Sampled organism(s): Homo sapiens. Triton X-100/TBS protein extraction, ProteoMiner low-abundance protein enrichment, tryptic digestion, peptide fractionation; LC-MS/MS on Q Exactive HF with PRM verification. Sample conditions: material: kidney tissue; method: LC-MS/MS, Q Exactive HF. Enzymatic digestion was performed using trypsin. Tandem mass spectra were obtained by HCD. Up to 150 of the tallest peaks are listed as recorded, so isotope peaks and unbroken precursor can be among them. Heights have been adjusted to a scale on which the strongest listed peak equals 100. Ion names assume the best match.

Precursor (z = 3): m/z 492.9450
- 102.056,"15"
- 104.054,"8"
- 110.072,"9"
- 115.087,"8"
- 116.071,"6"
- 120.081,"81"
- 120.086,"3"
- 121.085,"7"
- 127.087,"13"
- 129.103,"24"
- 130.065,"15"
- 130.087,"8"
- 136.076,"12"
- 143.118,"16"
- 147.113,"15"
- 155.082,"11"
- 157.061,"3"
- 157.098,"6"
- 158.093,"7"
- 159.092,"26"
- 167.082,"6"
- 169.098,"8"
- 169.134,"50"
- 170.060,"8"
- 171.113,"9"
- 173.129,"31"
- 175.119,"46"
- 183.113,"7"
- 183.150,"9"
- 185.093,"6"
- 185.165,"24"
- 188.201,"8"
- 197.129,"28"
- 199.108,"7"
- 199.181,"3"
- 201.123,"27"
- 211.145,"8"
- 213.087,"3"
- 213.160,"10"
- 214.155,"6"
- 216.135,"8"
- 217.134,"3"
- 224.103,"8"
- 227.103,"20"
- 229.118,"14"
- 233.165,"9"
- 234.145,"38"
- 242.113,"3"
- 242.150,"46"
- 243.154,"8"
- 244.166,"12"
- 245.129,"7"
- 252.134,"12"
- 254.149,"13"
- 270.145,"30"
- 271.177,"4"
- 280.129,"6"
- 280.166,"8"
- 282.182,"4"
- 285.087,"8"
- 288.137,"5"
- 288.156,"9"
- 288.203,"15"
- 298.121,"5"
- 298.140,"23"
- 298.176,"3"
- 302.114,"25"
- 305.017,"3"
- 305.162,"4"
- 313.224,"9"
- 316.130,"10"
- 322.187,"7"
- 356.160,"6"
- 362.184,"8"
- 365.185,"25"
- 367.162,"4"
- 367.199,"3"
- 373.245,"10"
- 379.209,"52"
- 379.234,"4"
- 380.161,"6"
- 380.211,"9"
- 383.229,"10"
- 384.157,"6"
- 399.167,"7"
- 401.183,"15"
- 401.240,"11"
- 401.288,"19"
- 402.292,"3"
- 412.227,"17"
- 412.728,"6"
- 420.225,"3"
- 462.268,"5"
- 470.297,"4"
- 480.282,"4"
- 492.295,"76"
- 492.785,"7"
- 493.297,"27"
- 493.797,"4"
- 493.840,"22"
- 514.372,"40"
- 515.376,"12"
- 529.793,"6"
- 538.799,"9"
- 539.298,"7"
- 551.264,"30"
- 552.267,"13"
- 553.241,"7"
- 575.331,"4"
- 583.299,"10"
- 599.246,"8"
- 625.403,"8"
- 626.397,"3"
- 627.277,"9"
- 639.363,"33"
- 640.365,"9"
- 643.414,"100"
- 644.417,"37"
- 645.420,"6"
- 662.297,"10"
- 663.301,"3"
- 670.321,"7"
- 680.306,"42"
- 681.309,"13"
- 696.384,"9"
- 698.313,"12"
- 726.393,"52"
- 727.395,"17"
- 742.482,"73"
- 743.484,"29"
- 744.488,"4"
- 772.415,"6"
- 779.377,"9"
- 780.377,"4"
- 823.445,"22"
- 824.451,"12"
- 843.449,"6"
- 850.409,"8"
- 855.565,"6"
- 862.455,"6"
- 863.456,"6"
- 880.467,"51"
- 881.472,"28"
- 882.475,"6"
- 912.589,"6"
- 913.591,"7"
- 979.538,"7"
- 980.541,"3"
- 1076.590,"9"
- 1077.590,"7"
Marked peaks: 175.119: y1 +R, 322.187: y2 +F, 379.209: y3 +G, 639.363: y5 +FL, 726.393: y6 +S, 823.445: y7 +P, 412.227: y7++, 880.467: y8 +G, 979.538: y9 +V, 1076.590: y10 +P, 538.799: y10++, 201.123: b2 +LS, 288.156: b3 +S, 401.240: b4 +L, 158.093: y1-NH3, 305.162: y2-NH3, 362.184: y3-NH3, 862.455: y8-H2O, 529.793: y10-H2O++, 183.113: b2-H2O, 270.145: b3-H2O, 383.229: b4-H2O, 480.282: b5-H2O, 173.129: a2, 373.245: a4, 224.103: int(GPS-H2O), 242.113: int(GPS), 254.149: int(PVG), 280.166: int(SLP-H2O), 298.176: int(SLP), 120.081: imm. F, 121.085: imm. F isotope, 380.211: y3 isotope, 412.728: y7++ isotope, 539.298: y10++ isotope, 640.365: y5 isotope, 727.395: y6 isotope, 824.451: y7 isotope, 863.456: y8-H2O isotope, 881.472: y8 isotope, 882.475: y8 2nd isotope, 980.541: y9 isotope, 1077.590: y10 isotope
Peptide call: LSSLPVGPSFLGFR
Confidence: confident
Modified residues: none | Formula: C70H109N17O18 | Monoisotopic mass: 1475.8136 Da | Precursor error: -0.3 ppm | From protein: Constitutive coactivator of PPAR-gamma-like protein 2 (FAM120C, Q9NX05) | Residues: 409-422 | Observed mass: 1475.813 Da | Residues the ladder does not order: L1-S2, F10-L11